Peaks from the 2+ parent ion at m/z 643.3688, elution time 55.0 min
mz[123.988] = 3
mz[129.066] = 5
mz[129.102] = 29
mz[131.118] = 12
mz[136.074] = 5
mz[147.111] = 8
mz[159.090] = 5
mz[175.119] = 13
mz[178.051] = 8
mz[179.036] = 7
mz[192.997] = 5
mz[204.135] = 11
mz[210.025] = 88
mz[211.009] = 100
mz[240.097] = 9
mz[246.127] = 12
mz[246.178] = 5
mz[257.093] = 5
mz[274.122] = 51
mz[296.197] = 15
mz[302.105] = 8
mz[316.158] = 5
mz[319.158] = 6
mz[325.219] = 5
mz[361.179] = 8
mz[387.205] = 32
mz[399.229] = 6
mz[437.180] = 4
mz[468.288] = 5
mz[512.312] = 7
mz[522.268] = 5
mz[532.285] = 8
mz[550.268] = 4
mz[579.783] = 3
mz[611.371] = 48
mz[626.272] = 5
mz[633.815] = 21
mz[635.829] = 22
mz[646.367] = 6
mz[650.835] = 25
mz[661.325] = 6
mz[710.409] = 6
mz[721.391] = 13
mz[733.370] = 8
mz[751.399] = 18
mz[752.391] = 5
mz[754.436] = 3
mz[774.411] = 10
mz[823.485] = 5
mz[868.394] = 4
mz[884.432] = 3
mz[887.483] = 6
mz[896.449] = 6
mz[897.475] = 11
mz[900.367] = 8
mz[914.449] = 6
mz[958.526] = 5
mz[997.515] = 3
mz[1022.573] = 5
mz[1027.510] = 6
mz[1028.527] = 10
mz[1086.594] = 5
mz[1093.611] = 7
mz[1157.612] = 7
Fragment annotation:
175.119	y1
532.285	y4
661.325	y5
774.411	y6
887.483	y7
958.526	y8
1086.594	y10
1157.612	y11
399.229	b5
512.312	b6
754.436	b8
468.288	y4-CH4SO
710.409	y6-CH4SO
Proposed peptide: KAGAAILEPIM[Oxidation]R (very likely, 90%)
Elemental formula: C56H100N16O16S; Intensity explained: 11%; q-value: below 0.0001

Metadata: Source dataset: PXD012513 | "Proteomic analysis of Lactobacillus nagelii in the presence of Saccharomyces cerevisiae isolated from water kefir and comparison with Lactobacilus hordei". enzyme=trypsin. Instrument: Q Exactive HF, HCD.